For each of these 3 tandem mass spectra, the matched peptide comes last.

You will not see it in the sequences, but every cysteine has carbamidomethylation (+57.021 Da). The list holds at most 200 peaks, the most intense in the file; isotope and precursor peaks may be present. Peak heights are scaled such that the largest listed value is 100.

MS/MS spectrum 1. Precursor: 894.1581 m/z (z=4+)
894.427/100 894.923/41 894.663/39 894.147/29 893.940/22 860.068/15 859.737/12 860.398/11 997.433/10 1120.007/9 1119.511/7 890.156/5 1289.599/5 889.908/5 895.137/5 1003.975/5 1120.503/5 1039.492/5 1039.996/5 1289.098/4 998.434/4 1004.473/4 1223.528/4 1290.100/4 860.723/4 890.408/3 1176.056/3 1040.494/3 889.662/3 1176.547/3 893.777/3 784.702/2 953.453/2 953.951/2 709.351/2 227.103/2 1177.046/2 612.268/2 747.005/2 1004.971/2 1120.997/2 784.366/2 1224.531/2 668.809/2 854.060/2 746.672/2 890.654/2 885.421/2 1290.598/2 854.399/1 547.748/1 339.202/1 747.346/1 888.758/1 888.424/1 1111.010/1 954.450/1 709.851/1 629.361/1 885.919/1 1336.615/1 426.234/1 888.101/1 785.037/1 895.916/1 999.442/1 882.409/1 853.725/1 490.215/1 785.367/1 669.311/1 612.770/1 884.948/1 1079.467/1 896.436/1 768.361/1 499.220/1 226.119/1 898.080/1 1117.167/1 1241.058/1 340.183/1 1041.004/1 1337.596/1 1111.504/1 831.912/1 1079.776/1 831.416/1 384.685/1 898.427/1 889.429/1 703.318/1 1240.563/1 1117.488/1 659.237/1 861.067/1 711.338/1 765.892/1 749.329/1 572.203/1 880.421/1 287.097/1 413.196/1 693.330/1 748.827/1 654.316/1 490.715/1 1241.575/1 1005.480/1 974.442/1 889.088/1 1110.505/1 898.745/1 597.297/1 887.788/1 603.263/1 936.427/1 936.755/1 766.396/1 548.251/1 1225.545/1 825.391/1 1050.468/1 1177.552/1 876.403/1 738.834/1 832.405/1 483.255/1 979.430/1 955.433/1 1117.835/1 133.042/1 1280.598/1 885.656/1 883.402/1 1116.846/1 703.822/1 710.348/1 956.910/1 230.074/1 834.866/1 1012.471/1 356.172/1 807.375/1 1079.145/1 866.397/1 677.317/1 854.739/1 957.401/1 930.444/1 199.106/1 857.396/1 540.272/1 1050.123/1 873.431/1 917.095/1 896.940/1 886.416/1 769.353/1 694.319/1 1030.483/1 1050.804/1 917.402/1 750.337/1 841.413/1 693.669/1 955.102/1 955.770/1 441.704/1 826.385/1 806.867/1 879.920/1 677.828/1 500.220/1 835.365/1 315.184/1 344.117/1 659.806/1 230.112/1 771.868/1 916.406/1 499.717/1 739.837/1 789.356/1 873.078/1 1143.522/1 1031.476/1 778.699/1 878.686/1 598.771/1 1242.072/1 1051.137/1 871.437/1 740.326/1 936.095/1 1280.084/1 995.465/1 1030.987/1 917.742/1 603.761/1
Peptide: PQLSGGGGGGGGDPELCATDEMIPFKDEGDPQKEK (prob. 99%)
Chemical formula: C149H233N41O57S2
Explained peaks: 860.068 is y22+++ isotope, 859.737 is y22+++, 860.398 is y22+++ 2nd isotope, 997.433 is b13, 1120.007 is y19++ isotope, 1119.511 is y19++, 890.156 is precursor-NH3++++ isotope, 1289.599 is y22++ isotope, 889.908 is precursor-NH3++++, 1003.975 is y17++, 1120.503 is y19++ 2nd isotope, 1039.492 is y18++, 1039.996 is y18++ isotope, 1289.098 is y22++, 998.434 is b13 isotope, 1004.473 is y17++ isotope, 1223.528 is b15, 1290.100 is y22++ 2nd isotope, 890.408 is precursor-NH3++++ 2nd isotope, 1176.056 is y20++, 1040.494 is y18++ 2nd isotope, 889.662 is precursor-H2O++++, 1176.547 is y20++ isotope, 784.702 is y20+++ isotope, 953.453 is y16++, 953.951 is y16++ isotope, 709.351 is y12++, 227.103 is int(PE), 1177.046 is y20++ 2nd isotope, 747.005 is y19+++ isotope, 1004.971 is y17++ 2nd isotope, 1120.997 is y19++ 3rd isotope, 784.366 is y20+++, 1224.531 is b15 isotope, 746.672 is y19+++, 890.654 is precursor-NH3++++ 3rd isotope, 1290.598 is y22++ 3rd isotope, 339.202 is b3, 747.346 is y19+++ 2nd isotope, 1111.010 is y19-NH3++, 954.450 is y16++ 2nd isotope, 709.851 is y12++ isotope, 629.361 is y5, 1336.615 is b16, 426.234 is b4, 785.037 is y20+++ 2nd isotope, 999.442 is b13 2nd isotope, 882.409 is b12, 785.367 is y20+++ 3rd isotope, 768.361 is b10, 226.119 is b2, 898.080 is y23+++, 1241.058 is y21++ isotope, 1041.004 is y18++ 3rd isotope, 1337.596 is y23-H2O++, 1111.504 is y19-NH3++ isotope, 831.912 is y14++ isotope, 831.416 is y14++, 1240.563 is y21++, 711.338 is b9, 765.892 is y13++, 287.097 is int(GGGD), 693.330 is y18+++, 654.316 is b8, 1005.480 is y17++ 3rd isotope, 1110.505 is y19-H2O++, 597.297 is b7, 936.427 is y25+++ isotope, 936.755 is y25+++ 2nd isotope, 766.396 is y13++ isotope, 825.391 is b11, 1177.552 is y20++ 3rd isotope, 483.255 is b5, 979.430 is b13-H2O, 955.433 is y26+++ isotope, 133.042 is imm. C(cam), 1116.846 is y33+++, 710.348 is y12++ 2nd isotope, 807.375 is b11-H2O, 1079.145 is y32+++, 930.444 is y8, 199.106 is int(PE-CO), 540.272 is b6, 1050.123 is y31+++, 917.095 is y24+++, 694.319 is b9-NH3, 1030.483 is y18-H2O++, 693.669 is y18+++ isotope, 955.102 is y26+++, 955.770 is y26+++ 2nd isotope, 500.220 is int(PELC), 315.184 is y5++, 936.095 is y25+++, 1280.084 is y22-H2O++, 995.465 is y17-NH3++, 1030.987 is y18-H2O++ isotope

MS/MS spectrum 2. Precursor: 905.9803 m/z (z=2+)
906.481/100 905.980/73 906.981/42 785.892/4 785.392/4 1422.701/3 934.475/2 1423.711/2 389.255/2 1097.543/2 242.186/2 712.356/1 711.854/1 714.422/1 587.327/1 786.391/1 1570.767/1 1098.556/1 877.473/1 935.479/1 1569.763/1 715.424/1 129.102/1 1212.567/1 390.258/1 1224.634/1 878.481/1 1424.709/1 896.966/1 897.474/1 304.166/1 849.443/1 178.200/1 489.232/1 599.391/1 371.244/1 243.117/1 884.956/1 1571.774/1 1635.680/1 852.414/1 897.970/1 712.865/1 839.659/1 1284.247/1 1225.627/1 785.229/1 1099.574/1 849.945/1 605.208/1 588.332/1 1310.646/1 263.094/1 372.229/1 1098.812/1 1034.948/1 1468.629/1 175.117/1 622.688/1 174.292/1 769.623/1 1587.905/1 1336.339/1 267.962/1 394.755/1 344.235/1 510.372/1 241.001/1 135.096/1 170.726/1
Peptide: LKFPIDYPYSPPAFR (prob. 99%)
Chemical formula: C90H127N19O21
Explained peaks: 906.481 is precursor++ isotope, 905.980 is precursor++, 906.981 is precursor++ 2nd isotope, 785.892 is y13++ isotope, 785.392 is y13++, 1422.701 is y12, 934.475 is y8, 1423.711 is y12 isotope, 389.255 is b3, 1097.543 is y9, 242.186 is b2, 712.356 is y12++ isotope, 711.854 is y12++, 714.422 is b6, 587.327 is y5, 786.391 is y13++ 2nd isotope, 1570.767 is y13 isotope, 1098.556 is y9 isotope, 877.473 is b7, 935.479 is y8 isotope, 1569.763 is y13, 715.424 is b6 isotope, 1212.567 is y10, 390.258 is b3 isotope, 1224.634 is b10, 878.481 is b7 isotope, 1424.709 is y12 2nd isotope, 896.966 is precursor-H2O++, 897.474 is precursor-H2O++ isotope, 849.443 is y14++, 489.232 is int(PIDY), 599.391 is b5, 371.244 is b3-H2O, 1571.774 is y13 2nd isotope, 897.970 is precursor-H2O++ 2nd isotope, 849.945 is y14++ isotope, 588.332 is y5 isotope, 372.229 is b3-NH3, 175.117 is y1

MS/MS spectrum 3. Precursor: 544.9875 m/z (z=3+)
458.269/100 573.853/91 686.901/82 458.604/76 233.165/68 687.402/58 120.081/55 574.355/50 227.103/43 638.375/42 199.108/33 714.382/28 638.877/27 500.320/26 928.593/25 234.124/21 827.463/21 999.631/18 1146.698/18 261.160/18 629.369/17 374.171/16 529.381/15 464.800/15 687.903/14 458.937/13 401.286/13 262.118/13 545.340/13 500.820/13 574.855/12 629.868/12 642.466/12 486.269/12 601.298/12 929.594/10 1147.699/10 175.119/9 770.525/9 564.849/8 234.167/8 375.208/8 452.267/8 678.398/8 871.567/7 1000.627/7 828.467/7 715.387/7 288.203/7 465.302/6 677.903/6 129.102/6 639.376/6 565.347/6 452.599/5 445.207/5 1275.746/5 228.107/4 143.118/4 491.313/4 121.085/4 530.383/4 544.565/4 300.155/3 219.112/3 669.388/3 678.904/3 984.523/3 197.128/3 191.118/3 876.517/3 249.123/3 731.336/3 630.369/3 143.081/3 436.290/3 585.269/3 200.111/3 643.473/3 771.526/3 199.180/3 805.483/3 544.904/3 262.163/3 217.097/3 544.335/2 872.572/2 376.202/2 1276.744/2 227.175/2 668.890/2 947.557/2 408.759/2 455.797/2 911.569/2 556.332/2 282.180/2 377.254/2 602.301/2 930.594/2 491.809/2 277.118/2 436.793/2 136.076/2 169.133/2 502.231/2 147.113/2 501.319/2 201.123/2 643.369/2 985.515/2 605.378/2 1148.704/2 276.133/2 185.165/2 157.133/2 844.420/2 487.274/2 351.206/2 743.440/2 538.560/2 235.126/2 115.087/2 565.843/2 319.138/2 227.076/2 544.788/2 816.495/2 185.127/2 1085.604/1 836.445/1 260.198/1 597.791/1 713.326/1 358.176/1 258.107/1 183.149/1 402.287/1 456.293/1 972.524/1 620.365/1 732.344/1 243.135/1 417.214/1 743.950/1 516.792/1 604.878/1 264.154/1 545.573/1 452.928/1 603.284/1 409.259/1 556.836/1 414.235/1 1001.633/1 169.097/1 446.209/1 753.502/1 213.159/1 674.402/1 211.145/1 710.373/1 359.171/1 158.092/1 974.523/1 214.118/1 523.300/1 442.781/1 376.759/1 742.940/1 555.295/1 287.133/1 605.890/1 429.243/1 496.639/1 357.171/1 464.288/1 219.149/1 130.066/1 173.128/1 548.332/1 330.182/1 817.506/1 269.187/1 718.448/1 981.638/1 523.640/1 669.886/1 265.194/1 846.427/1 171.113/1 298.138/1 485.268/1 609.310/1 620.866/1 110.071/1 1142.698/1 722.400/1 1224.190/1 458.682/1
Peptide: FLPEFAGTQLKILR (prob. 99%)
Chemical formula: C78H125N19O19
Explained peaks: 458.269 is y12+++, 573.853 is y10++, 686.901 is y12++, 458.604 is y12+++ isotope, 233.165 is a2, 687.402 is y12++ isotope, 120.081 is imm. F, 574.355 is y10++ isotope, 227.103 is int(PE), 638.375 is y11++, 199.108 is int(PE-CO), 638.877 is y11++ isotope, 500.320 is y9++, 928.593 is y8, 999.631 is y9, 1146.698 is y10, 261.160 is b2, 629.369 is y11-H2O++, 374.171 is int(PEF), 529.381 is y4, 464.800 is y8++, 687.903 is y12++ 2nd isotope, 458.937 is y12+++ 2nd isotope, 401.286 is y3, 500.820 is y9++ isotope, 574.855 is y10++ 2nd isotope, 629.868 is y11-H2O++ isotope, 642.466 is y5, 929.594 is y8 isotope, 1147.699 is y10 isotope, 175.119 is y1, 770.525 is y6, 564.849 is y10-H2O++, 234.167 is a2 isotope, 871.567 is y7, 1000.627 is y9 isotope, 288.203 is y2, 465.302 is y8++ isotope, 639.376 is y11++ 2nd isotope, 565.347 is y10-H2O++ isotope, 445.207 is int(PEFA), 1275.746 is y11, 228.107 is int(PE) isotope, 491.313 is y9-H2O++, 121.085 is imm. F isotope, 530.383 is y4 isotope, 219.112 is int(FA), 191.118 is int(FA-CO), 249.123 is int(EF-CO), 630.369 is y11-H2O++ 2nd isotope, 436.290 is y7++, 200.111 is int(PE-CO) isotope, 643.473 is y5 isotope, 771.526 is y6 isotope, 199.180 is int(IL-CO), 262.163 is b2 isotope, 872.572 is y7 isotope, 1276.744 is y11 isotope, 227.175 is int(IL), 455.797 is y8-H2O++, 911.569 is y8-NH3, 377.254 is y6-NH3++, 930.594 is y8 2nd isotope, 491.809 is y9-NH3++, 277.118 is int(EF), 436.793 is y7++ isotope, 502.231 is int(PEFAG), 501.319 is y9++ 2nd isotope, 1148.704 is y10 2nd isotope, 276.133 is int(FAG), 743.440 is y13++, 183.149 is int(LP-CO), 402.287 is y3 isotope, 1001.633 is y9 2nd isotope, 446.209 is int(PEFA) isotope, 753.502 is y6-NH3, 211.145 is int(LP), 158.092 is y1-NH3, 287.133 is int(GTQ), 265.194 is y4++

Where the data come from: Which fragmentation method? HCD. Sample: chemically synthesised peptides.